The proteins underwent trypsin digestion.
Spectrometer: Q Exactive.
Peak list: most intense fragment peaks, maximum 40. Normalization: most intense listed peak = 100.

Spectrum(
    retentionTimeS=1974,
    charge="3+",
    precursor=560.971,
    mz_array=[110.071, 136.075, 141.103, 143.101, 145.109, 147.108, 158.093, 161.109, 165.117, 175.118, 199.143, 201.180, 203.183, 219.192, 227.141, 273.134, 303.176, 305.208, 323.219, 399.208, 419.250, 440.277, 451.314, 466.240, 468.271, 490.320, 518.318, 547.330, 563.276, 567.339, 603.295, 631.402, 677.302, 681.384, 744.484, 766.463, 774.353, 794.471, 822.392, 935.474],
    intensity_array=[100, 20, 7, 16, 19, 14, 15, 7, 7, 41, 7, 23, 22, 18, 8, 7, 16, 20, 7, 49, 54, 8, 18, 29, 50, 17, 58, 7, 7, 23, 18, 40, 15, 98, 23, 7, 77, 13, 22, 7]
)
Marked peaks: y1 = 175.12, y3 = 399.21, y5 = 677.30, y6 = 774.35, b1 = 468.27, b2 = 567.34, b3 = 681.38, b4 = 794.47, y1-NH3 = 158.09, a1 = 440.28, imm H = 110.07, imm Y = 136.08
Putative peptide: (itraq8)-YVNILPYDHSR (99%)
Modifications: an iTRAQ 8-plex tag on the N-terminus; Chemical formula: C70[13C]7H117N20[15N]O21; Calculated mass: 1679.8938 Da; Bond coverage: 8 of 10; Precursor neutral mass: 1679.891 Da; Order not shown by the fragments: Y7-D8, H9-S10